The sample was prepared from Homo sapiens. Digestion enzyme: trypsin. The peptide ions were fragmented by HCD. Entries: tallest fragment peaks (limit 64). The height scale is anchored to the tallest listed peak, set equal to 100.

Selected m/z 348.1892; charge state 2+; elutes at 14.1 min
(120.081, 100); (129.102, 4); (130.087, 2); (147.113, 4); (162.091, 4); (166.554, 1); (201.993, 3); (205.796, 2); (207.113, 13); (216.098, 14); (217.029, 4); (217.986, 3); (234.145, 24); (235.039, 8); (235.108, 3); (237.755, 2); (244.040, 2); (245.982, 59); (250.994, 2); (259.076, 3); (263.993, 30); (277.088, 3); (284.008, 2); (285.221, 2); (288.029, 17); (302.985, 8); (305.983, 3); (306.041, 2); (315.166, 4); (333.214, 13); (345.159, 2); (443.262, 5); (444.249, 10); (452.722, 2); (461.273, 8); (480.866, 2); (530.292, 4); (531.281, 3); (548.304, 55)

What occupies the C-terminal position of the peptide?
Lysine (K).

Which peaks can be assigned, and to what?
imm. F (120.081), y1-H2O (129.102), y1-NH3 (130.087), y1 (147.113), a2 (207.113), internal-SQ (216.098), y2 (234.145), b2 (235.108), internal-SQV (315.166), y3 (333.214), b3-H2O (345.159), y4-H2O (443.262), y4-NH3 (444.249), y4 (461.273), y5-H2O (530.292), y5-NH3 (531.281), y5 (548.304)

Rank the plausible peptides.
{"FSQVSK": "99%"}

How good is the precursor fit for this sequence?
m/z (calc) = 348.1898; error = -1.6 ppm.

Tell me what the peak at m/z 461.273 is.
m/z 461.273, ion y4, the last 4 residues (QVSK), charge 1+.